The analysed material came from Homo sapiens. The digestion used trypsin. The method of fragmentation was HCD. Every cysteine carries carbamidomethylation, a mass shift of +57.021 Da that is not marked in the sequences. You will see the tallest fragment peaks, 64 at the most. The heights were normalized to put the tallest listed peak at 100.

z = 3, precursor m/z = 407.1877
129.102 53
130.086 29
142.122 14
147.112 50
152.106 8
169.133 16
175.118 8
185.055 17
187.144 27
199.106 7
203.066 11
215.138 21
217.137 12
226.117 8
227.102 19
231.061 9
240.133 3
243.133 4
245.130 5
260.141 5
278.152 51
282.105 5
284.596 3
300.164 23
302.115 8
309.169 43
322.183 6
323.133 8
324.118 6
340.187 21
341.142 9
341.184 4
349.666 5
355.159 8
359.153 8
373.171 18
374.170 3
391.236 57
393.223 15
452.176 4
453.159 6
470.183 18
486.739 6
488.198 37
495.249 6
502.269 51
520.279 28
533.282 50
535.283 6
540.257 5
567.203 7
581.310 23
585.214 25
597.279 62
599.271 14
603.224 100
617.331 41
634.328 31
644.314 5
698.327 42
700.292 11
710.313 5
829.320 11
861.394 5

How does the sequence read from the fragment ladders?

The precursor is at m/z 407.1877, its charge is 3+, and its neutral mass is 1218.541 Da.

y ions in order from the C-terminus, measured from water plus a proton (19.018):
y1 147.112: +128.094 = K
y2 278.152: +131.040 = M
y3 391.236: +113.084 = L/I
y4 520.279: +129.043 = E
y5 617.331: +97.052 = P
y7 861.394: +244.063 = tentatively D + E, order unknown
Last y ion to MH+: 358.15 = a gap that this step does not resolve

Stepping through the b ions from the N-terminus, beginning from a proton (1.007):
b2 231.061: +230.054 = tentatively D + D
b3 359.153: +128.092 = K
b4 488.198: +129.045 = E
b5 603.224: +115.026 = D
b7 829.320: +226.096 = tentatively E + P, order unknown
Final b -> MH+ less water: 372.22 = a gap that this step does not resolve

Sequence with mass gaps: [230.054]KEDPELMK. Mass does not tell L from I, so L stands for either.

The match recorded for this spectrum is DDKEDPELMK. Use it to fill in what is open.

The gap of 230.054 is DD, calculated 230.054.
The whole peptide comes to 1218.544 Da, against 1218.541 measured.

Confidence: near certain
Fragment assignments:
y1 +K: 147.11
y2 +M: 278.15
y3 +L: 391.24
y4 +E: 520.28
y5 +P: 617.33
y5(2+): 309.17
y7 +ED: 861.39
y8(2+) +K: 495.25
b2 +DD: 231.06
b3 +K: 359.15
b4 +E: 488.20
b5 +D: 603.22
b5(2+): 302.12
b7 +PE: 829.32
y1-H2O: 129.10
y1-NH3: 130.09
y2-H2O: 260.14
y4-H2O: 502.27
y5-H2O(2+): 300.16
y8-NH3(2+): 486.74
b3-H2O: 341.14
b4-H2O: 470.18
b5-H2O: 585.21
a2: 203.07
PE-CO internal: 199.11
EL-CO internal: 215.14
LM-CO internal: 217.14
PE internal: 227.10
EL internal: 243.13
LM internal: 245.13
PEL internal: 340.19
DKE-H2O internal: 355.16
DKE internal: 373.17